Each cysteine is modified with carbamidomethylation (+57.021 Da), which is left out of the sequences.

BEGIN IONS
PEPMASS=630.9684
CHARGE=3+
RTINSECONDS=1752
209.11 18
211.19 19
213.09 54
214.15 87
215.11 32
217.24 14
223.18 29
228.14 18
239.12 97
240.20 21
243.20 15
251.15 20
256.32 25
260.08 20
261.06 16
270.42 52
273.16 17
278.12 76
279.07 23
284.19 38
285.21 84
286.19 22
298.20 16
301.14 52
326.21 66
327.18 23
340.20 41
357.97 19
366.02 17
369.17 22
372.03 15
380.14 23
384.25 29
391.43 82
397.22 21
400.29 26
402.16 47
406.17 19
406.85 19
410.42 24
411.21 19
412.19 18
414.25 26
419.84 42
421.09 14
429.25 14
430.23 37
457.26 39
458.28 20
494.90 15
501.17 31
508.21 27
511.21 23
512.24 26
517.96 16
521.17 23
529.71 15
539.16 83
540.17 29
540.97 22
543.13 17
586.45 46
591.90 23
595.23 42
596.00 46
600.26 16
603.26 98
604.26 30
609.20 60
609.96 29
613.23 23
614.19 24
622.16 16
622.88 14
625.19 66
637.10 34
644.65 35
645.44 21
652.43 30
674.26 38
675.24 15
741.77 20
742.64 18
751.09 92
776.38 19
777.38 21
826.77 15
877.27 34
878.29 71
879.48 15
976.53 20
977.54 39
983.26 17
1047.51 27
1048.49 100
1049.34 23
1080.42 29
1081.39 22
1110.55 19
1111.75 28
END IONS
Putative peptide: HTYHIEGAGGGHAPDIMK, probability 99%
Molecular formula: C82H123N25O25S
Precursor error: -0.5 ppm
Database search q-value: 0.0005
Specificity: one end was not made by the enzyme
Order not fixed by the main ion series: I5-E6, A8-G10, P14-D15, M17-K18
Peak identities: 278.12: y2, 603.26: y5, 674.26: y6, 1110.55: y12, 877.27: y17++, 239.12: b2, 402.16: b3, 539.16: b4, 419.84: b7++, 512.24: b10++, 1080.42: b11, 609.20: b12++, 644.65: b13++, 430.23: b13+++, 751.09: b15++, 501.17: b15+++, 260.08: y2-H2O, 521.17: b4-H2O, 511.21: a4, 625.19: prec-H2O+++, 540.17: b4 13C, 604.26: y5 13C, 675.24: y6 13C, 1081.39: b11 13C

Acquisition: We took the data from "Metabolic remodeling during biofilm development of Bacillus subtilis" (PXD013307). The sample under study is from Bacillus subtilis subsp. subtilis NCIB 3610 = ATCC 6051 = DSM 10. The sample: strain: NCIB 3610; material: pellicle biofilm cells; time: 32 h. Protease used: trypsin. Fragmentation | HCD. Fragment masses are of low resolution, good to about 0.5 m/z.